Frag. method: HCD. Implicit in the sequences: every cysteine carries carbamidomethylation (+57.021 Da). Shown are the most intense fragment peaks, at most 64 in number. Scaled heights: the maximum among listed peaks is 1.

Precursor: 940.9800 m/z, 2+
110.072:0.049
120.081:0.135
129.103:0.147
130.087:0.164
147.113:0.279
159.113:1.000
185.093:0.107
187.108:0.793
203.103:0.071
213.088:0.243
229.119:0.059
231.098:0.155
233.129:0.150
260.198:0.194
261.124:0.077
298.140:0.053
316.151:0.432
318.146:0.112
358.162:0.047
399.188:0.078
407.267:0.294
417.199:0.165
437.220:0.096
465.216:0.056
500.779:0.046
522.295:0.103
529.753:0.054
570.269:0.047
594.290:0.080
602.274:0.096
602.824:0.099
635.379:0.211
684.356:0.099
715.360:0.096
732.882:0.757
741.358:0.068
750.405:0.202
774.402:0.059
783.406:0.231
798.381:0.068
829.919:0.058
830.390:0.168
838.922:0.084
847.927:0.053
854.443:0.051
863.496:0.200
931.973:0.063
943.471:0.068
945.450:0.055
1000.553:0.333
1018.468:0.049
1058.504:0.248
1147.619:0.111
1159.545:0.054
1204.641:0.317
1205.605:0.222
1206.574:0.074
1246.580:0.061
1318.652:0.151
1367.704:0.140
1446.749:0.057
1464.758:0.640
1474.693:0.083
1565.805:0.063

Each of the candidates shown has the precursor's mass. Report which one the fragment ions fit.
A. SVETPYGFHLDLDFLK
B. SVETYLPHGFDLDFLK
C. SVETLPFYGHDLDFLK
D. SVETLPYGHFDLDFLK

A fits best. Ion types: b and y; matched: 25 for A, 16 for B, 17 for C and 16 for D.

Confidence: 0.99
Ion assignments: 159.11 a2, 187.11 b2, 732.88 y12++, 1464.76 y12, 316.15 b3, 1000.55 y8, 1204.64 y10, 407.27 y3, 147.11 y1, 213.09 int ET-H2O, 783.41 y13++, 635.38 y5, 750.41 y6, 863.50 y7, 260.20 y2, 417.20 b4, 130.09 y1-NH3, 231.10 int ET, 233.13 int PY-CO, 129.10 y1-H2O, 1367.70 y11, 120.08 Imm-F, 318.15 int PYG, 1147.62 y9, 522.30 y4, 684.36 y11++, 602.82 y10++, 602.27 int PYGFH, 715.36 int PYGFHL, 838.92 y14-H2O++, 1474.69 b13, 399.19 b4-H2O, 261.12 int PY, 203.10 int ET-CO, 931.97 precursor-H2O++, 1565.81 y13, 1246.58 b11, 229.12 int VE, 774.40 y13-H2O++, 1446.75 y12-H2O, 465.22 int PYGF, 847.93 y14++, 298.14 b3-H2O, 110.07 Imm-H, 1018.47 b9, 500.78 y8++